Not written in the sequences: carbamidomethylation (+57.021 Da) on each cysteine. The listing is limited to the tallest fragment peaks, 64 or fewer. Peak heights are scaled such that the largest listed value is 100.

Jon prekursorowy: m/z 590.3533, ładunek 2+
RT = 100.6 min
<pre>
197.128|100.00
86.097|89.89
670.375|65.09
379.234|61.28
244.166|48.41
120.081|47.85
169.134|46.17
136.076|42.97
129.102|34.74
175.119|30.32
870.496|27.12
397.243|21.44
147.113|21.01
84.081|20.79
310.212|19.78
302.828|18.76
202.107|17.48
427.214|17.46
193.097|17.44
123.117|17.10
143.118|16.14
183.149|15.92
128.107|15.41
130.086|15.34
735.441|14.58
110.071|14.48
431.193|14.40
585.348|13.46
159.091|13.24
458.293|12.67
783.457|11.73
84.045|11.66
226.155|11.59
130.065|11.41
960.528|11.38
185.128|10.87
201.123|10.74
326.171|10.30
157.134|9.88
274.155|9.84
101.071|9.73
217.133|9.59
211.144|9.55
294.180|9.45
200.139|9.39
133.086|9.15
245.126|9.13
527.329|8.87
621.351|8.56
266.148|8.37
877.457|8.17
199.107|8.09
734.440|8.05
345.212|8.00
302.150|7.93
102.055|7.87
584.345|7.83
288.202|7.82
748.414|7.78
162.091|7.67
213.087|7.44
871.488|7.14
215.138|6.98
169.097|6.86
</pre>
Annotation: 147.113 = y1 | 244.166 = y2 | 345.212 = y3 | 458.293 = y4 | 670.375 = y6 | 783.457 = y7 | 870.496 = y8 | 197.128 = b2 | 310.212 = b3 | 397.243 = b4 | 129.102 = y1-H2O | 130.086 = y1-NH3 | 226.155 = y2-H2O | 379.234 = b4-H2O | 169.134 = a2 | 183.149 = internal-IP-CO | 199.107 = internal-TP | 201.123 = internal-LS | 211.144 = internal-IP | 213.087 = internal-PD | 215.138 = internal-LT | 326.171 = internal-IPD | 84.081 = immonium K-NH3 | 86.097 = immonium L/I
Call: [Delta:H(2)C(2)]-LGLSIPDLTPK
Probability: 90%
Monoisotopic mass: 1178.6911 Da
Error: +0.8 ppm
Source protein: Transmembrane protein 65 (Tmem65, Q4VAE3)
Position in protein: 178-188
Neutral mass: 1178.692 Da
Residues whose order the peaks leave open: L1-G2, P6-D7

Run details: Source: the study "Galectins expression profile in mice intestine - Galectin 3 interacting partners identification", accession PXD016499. Sampled organism(s): Mus musculus. The sample: strain: C57BL/6; material: jejunum enterocytes. Protease: trypsin. Ion dissociation was performed by HCD.